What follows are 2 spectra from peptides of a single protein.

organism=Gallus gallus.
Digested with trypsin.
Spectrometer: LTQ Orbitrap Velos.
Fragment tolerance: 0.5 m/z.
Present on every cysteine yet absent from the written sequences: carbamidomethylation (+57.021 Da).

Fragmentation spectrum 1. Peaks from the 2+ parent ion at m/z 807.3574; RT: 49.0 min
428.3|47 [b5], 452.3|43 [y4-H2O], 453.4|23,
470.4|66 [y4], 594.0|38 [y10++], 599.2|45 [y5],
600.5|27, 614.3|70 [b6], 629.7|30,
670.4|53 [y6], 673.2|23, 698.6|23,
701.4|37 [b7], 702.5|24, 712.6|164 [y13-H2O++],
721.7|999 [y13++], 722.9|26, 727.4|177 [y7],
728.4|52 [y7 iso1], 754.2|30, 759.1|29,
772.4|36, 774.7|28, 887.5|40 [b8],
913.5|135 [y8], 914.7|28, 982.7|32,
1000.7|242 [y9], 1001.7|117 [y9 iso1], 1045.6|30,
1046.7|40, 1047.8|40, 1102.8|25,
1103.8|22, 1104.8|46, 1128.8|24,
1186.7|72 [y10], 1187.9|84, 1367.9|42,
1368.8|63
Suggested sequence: GDPSAWSWGAEAHSR
Confidence: secure, 99%

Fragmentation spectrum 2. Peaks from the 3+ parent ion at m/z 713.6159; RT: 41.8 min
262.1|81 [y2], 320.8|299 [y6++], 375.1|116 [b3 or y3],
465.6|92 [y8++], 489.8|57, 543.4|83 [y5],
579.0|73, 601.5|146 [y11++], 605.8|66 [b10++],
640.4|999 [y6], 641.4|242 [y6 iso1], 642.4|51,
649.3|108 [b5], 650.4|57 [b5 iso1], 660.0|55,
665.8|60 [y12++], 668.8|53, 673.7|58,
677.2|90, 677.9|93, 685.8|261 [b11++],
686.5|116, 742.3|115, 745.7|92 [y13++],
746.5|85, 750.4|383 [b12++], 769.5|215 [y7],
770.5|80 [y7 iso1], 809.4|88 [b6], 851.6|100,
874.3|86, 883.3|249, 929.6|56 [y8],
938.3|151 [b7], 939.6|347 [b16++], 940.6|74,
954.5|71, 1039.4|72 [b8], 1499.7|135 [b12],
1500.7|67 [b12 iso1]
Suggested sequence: DVCNCCETGNCEPPALSR
Confidence: secure, 99%

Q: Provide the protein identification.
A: Zona pellucida sperm-binding protein 3 (ZP3, P79762).

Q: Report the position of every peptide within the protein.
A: GDPSAWSWGAEAHSR (32-46), DVCNCCETGNCEPPALSR (330-347).

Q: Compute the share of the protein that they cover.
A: They account for 33 of the protein's 437 residues (8%).